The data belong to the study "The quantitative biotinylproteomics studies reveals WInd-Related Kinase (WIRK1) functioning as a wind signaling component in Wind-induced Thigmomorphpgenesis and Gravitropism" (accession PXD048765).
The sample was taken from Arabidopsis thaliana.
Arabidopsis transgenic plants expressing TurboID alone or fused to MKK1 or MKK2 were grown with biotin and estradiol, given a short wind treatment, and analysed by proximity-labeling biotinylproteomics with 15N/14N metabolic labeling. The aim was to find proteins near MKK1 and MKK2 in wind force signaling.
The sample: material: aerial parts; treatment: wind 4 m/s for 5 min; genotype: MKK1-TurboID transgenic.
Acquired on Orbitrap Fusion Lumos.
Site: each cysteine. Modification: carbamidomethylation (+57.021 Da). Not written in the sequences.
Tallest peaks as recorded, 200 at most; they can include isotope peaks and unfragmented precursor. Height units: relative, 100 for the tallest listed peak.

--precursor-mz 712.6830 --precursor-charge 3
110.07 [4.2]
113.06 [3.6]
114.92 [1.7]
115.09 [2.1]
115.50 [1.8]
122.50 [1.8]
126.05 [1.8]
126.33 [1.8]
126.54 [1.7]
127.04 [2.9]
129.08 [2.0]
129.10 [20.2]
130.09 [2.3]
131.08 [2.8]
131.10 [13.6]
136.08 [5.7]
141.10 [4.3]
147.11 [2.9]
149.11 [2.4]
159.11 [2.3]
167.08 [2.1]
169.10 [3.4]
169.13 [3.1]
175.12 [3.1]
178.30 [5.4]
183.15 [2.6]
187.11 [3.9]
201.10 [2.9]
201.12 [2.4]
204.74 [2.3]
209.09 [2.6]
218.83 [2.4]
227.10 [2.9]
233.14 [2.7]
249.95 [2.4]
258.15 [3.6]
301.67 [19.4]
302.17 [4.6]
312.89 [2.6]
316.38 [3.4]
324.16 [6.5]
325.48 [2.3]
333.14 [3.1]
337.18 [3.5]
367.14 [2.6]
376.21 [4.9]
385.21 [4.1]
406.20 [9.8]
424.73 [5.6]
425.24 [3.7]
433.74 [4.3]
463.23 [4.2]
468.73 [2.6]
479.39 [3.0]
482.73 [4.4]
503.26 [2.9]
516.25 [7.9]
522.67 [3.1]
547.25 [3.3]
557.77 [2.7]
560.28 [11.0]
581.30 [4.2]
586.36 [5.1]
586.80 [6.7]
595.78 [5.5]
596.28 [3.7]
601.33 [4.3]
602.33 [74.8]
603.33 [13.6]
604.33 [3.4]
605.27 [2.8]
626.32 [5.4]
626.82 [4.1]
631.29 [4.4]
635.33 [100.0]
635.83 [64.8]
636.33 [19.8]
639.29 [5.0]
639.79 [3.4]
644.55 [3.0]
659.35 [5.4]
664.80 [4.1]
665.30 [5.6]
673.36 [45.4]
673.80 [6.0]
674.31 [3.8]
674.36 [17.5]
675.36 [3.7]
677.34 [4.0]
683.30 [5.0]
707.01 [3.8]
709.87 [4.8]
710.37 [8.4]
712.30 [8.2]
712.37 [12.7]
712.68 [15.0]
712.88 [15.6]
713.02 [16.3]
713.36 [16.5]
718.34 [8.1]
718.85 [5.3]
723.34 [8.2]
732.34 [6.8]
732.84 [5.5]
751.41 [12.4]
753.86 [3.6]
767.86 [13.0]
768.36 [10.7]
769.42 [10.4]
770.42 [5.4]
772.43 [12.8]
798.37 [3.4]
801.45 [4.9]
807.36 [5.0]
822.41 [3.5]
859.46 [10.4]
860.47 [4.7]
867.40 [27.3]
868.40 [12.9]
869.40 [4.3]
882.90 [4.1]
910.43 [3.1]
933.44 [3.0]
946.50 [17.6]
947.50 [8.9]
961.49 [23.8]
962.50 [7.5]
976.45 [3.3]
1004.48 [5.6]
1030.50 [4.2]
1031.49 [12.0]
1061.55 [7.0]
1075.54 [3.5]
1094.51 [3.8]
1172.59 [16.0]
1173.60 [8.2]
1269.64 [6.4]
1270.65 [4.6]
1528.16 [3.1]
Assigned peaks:
141.10 int. PA-CO
159.11 int. SV-CO
169.10 int. PA
175.12 y1
187.11 int. SV
209.09 int. PE-H2O
227.10 int. PE
258.15 b5-NH3(2+)
301.67 y6(2+)
302.17 y6(2+)+i
324.16 int. PPE
337.18 y7(2+)
385.21 b8-H3PO4(2+)
406.20 y4
433.74 b9-H3PO4(2+)
482.73 b9(2+)
586.80 y12(2+)
595.78 b11(2+)
596.28 b11(2+)+i
601.33 b6-H3PO4
602.33 y6
603.33 y6+i
604.33 y6+2i
626.32 y13-H2O(2+)
626.82 y13-H2O(2+)+i
635.33 y13(2+)
635.83 y13(2+)+i
636.33 y13(2+)+2i
639.29 b12(2+)
639.79 b12(2+)+i
673.36 y7
673.80 b13-H2O(2+)
674.31 b13-H2O(2+)+i
674.36 y7+i
675.36 y7+2i
707.01 parent-NH3(3+)
710.37 y15-H2O(2+)
712.68 parent(3+)
713.02 parent(3+)+i
713.36 parent(3+)+2i
723.34 b14-H2O(2+)
732.34 b14(2+)
732.84 b14(2+)+i
767.86 b15(2+)
768.36 b15(2+)+i
769.42 b8-H3PO4
770.42 b8-H3PO4+i
772.43 y8
859.46 y9
860.47 y9+i
867.40 b8
868.40 b8+i
869.40 b8+2i
910.43 y18(2+)
946.50 y10
947.50 y10+i
1004.48 y20(2+)
1075.54 y11
1172.59 y12
1173.60 y12+i
1269.64 y13
1270.65 y13+i
Sequences that fit:
1. KTSKSS[Phospho]PAPPESSVAPVSSGR: fair, 70%
2. KTSKS[Phospho]SPAPPESSVAPVSSGR: speculative, 20%
From protein: E3 ubiquitin ligase PARAQUAT TOLERANCE 3 (PQT3, F4JP52)
Organism: Arabidopsis thaliana
Observed mass: 2135.027 Da